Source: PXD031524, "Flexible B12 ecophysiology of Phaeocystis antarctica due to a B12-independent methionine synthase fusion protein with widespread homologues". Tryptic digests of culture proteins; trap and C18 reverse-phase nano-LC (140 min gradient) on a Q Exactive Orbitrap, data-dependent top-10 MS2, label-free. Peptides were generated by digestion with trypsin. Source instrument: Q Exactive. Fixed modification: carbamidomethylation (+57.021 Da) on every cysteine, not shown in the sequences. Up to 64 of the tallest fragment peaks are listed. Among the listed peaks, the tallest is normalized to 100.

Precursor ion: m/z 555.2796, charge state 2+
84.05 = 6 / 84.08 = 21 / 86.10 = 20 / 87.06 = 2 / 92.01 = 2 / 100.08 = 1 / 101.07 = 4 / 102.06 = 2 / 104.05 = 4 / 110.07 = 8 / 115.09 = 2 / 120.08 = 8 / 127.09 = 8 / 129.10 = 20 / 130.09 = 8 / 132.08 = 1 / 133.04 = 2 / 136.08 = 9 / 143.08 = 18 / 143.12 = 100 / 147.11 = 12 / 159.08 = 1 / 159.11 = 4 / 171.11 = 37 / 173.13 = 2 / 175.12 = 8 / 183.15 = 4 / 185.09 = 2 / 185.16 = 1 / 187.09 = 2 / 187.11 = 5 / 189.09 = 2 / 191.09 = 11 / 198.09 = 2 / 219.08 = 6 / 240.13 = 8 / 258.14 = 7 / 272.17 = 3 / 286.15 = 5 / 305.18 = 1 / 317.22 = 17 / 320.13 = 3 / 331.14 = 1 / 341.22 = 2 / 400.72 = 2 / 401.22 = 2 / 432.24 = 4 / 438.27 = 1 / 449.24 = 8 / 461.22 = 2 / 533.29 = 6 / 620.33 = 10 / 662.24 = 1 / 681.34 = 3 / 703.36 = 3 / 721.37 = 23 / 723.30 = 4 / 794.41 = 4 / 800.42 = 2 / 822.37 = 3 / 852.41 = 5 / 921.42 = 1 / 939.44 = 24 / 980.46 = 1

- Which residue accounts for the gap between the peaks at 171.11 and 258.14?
  A residue mass of 87.03, that of serine (S), matches the observed gap of 87.03.

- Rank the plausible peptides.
  AVSMTSTDGLK
Assignment confidence: very high, 99%

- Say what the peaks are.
  84.08  immonium K-NH3
86.10  immonium L/I
104.05  immonium M
129.10  y1-H2O
130.09  y1-NH3
143.12  a2
147.11  y1
159.11  internal-VS-CO
171.11  b2
187.11  internal-VS
189.09  internal-TS
191.09  internal-SM-CO
219.08  internal-SM
240.13  b3-H2O
258.14  b3
317.22  y3
320.13  internal-SMT
432.24  y4
461.22  y9-H2O++
533.29  y5
620.33  y6
703.36  y7-H2O
721.37  y7
852.41  y8
939.44  y9

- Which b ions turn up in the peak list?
  b2 and b3.